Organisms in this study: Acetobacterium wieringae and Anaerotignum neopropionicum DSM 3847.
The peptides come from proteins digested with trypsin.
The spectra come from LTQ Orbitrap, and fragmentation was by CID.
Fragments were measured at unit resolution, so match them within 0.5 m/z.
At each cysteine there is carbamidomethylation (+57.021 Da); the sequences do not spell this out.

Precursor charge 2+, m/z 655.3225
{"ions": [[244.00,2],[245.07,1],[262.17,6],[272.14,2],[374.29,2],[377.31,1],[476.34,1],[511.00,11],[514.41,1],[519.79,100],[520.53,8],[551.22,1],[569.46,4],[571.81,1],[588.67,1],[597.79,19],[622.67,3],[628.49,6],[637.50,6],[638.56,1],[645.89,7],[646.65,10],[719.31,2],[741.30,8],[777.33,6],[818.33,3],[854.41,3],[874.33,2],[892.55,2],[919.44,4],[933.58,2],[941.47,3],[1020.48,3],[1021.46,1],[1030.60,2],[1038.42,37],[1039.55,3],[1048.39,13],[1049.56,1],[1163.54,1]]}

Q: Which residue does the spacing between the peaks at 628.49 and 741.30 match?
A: The observed gap, 112.81, agrees with the residue mass of leucine or isoleucine (L/I), 113.08.

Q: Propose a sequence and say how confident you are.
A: DGVPSIINHDDK
How sure: firm, 99%

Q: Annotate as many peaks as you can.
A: 262.17 y2; 628.49 y5; 741.30 y6; 854.41 y7; 941.47 y8; 1038.42 y9; 519.79 y9^2+; 597.79 y11^2+; 1048.39 b10; 1163.54 b11; 511.00 y9-H2O^2+; 646.65 precursor-H2O^2+; 1039.55 y9 M+1; 1049.56 b10 M+1

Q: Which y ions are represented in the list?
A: y2, y5, y6, y7, y8, y9 and y11.

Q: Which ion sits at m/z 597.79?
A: At m/z 597.79: y11^2+, corresponding to the last 11 residues (GVPSIINHDDK), charge 2+.

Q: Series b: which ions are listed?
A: b10 and b11.

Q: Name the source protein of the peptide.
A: Electron transfer flavoprotein small subunit (acrB_2, A0A136WBL4, Anaerotignum neopropionicum), residues 28 to 39.